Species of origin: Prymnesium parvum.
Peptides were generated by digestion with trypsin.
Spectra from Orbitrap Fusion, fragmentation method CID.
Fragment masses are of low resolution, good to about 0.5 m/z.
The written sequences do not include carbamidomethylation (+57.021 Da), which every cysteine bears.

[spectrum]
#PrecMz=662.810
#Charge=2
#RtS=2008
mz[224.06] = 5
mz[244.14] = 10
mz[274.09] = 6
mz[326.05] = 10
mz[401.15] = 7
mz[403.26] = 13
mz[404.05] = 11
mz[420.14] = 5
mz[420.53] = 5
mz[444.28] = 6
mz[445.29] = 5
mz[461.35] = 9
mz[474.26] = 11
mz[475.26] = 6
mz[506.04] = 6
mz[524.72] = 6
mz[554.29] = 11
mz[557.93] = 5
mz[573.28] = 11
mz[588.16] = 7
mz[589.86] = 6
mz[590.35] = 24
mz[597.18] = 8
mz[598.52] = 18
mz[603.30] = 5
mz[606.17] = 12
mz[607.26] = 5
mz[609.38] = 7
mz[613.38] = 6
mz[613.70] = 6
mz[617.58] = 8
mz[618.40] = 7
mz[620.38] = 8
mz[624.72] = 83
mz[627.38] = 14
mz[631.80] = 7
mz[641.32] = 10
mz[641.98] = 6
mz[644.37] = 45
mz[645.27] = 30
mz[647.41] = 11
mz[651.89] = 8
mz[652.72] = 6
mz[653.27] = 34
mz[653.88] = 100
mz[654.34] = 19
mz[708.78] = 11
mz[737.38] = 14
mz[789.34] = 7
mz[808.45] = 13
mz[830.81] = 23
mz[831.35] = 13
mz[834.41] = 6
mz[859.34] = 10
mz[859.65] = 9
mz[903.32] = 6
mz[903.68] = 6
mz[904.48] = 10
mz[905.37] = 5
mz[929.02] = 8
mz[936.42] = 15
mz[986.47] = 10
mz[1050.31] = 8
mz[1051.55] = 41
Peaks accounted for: {"461.35": "y4+", "590.35": "y5+", "737.38": "y6+", "808.45": "y7+", "936.42": "y8+", "1051.55": "y9+", "274.09": "b2+", "588.16": "b5+", "1050.31": "b9+", "444.28": "y4-NH3+", "573.28": "y5-NH3+", "653.88": "precursor-H2O++"}
Suggested sequence: ICDQAFEDAKK (confident, 99%)
PTMs: only the fixed ones | Chemical formula: C56H89N15O20S | Bond coverage: 7 of 10 | Source protein: Uncharacterized protein (AB1Y20_011073, A0AB34IPF2) | Location: 293-303 | Taxon: Prymnesium parvum | Precursor neutral mass: 1323.605 Da